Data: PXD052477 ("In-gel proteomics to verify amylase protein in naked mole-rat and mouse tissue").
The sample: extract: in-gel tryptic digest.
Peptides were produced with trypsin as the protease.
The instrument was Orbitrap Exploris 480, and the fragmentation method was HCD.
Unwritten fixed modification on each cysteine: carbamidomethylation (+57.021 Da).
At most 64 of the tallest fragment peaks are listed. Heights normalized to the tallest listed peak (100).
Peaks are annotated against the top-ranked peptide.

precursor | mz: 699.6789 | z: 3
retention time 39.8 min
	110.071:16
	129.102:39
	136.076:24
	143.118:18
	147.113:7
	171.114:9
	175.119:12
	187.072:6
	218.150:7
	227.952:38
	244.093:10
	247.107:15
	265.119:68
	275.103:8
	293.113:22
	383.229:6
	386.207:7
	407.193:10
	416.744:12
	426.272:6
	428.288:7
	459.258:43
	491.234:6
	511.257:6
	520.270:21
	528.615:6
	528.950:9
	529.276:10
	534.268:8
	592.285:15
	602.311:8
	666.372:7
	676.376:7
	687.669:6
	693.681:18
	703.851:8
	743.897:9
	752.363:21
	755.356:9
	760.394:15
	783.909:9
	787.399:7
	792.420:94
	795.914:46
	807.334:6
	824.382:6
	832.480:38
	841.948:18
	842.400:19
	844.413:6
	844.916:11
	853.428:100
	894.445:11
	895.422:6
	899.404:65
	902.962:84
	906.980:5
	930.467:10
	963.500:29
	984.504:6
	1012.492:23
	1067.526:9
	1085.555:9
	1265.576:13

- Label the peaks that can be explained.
    853.428 y15²⁺
  902.962 y16²⁺
  265.119 a2
  899.404 y8
  795.914 y14²⁺
  136.076 Y immonium
  1012.492 y9
  293.113 b2
  693.681 p-H2O³⁺
  143.118 internal LG-CO
  110.071 H immonium
  592.285 y5
  760.394 y13²⁺
  175.119 y1
  844.916 y15-NH3²⁺
  894.445 y16-NH3²⁺
  930.467 b8-H2O
  1067.526 b9-H2O
  755.356 y6
  171.114 internal LG
  703.851 y12²⁺
  602.311 y16³⁺
  534.268 b9-H2O²⁺
  275.103 b2-H2O
  787.399 y14-NH3²⁺
  824.382 y7-H2O
  984.504 y17²⁺
  491.234 y4
  187.072 internal DA
  844.413 y15-H2O²⁺

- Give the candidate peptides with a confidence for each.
  EYVDALRTHLGSYTQGMR [0.99]